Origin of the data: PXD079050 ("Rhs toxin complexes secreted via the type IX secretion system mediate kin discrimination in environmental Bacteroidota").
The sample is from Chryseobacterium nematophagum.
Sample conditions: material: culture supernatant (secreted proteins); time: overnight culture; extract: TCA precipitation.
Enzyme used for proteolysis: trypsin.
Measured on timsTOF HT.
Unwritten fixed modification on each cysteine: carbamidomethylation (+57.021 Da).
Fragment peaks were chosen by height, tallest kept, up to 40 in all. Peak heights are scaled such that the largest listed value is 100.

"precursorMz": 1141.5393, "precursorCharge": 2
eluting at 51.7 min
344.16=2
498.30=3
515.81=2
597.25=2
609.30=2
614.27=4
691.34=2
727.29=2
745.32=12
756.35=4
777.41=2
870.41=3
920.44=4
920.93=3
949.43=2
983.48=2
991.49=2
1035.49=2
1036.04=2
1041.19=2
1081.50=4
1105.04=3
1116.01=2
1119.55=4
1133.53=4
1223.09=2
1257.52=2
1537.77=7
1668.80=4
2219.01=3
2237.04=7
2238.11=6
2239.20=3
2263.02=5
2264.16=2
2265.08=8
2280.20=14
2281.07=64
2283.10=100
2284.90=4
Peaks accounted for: 597.25 b6-NH3, 609.30 y5, 614.27 b6, 745.32 b7, 756.35 y6, 870.41 y7, 920.44 y16^2+, 983.48 y8, 1537.77 y13, 1668.80 y14
Best hit: DDLVGNMPTEQVINFM(+15.99)SVEK
Conf.: strong, 90%
Modifications: oxidation on M16; Intensity explained: 14%; Bonds covered: 7 of 19; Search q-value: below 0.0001; Residues whose order the peaks leave open: D1-V4, G5-N6, P8-V12, M16-K20